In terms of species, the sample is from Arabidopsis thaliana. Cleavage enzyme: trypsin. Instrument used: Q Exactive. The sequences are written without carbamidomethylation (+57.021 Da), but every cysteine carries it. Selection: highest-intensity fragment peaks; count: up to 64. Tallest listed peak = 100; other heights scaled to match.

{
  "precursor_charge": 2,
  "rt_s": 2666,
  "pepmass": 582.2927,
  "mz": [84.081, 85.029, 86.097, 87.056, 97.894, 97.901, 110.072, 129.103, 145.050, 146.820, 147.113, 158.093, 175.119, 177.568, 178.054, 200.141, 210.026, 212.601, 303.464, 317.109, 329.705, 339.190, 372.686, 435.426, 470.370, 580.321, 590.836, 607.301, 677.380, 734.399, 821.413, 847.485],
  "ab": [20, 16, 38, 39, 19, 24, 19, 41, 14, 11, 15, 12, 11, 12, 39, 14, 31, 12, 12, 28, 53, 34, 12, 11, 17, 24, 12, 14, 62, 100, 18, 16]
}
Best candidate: SDNIGPPPPNR
Certainty: 0.99
Not ruled out: none in contention
Modified residues: none
Theoretical neutral mass: 1162.5731 Da
Precursor error: -1.9 ppm
Share of listed intensity explained: 46%
Backbone bonds with an ion: 5 of 10
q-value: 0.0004
Observed mass: 1162.571 Da
Fragment annotation:
734.399,y7
677.380,y6
87.056,imm N
86.097,imm L/I
339.190,y6^2+
317.109,b3
580.321,y5
847.485,y8
158.093,y1-NH3
175.119,y1